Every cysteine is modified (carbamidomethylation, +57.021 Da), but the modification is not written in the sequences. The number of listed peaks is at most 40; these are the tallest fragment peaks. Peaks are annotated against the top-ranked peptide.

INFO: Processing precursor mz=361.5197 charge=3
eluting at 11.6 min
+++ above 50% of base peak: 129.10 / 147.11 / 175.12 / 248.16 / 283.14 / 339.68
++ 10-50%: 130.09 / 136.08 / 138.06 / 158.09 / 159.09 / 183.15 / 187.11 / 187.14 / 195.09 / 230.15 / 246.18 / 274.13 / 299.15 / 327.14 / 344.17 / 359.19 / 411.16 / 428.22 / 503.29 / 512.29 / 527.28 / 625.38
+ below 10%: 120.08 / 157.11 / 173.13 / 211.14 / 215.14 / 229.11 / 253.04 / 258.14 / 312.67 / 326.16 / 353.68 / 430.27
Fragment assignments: 147.11 [y_1] | 283.14 [b_5++] | 339.68 [b_6++] | 129.10 [y_1-H2O] | 130.09 [y_1-NH3] | 258.14 [y_2-H2O] | 274.13 [b_5-H2O++] | 428.22 [internal LEGQ]
Top candidate: HLEGQLEEK - 0.80

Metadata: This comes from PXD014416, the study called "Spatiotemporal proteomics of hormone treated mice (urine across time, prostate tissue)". Organism(s): Mus musculus. Conditions of this sample: material: prostate; treatment: untreated; time: 8 weeks. The peptides come from proteins digested with trypsin. Measured on Q Exactive (HCD).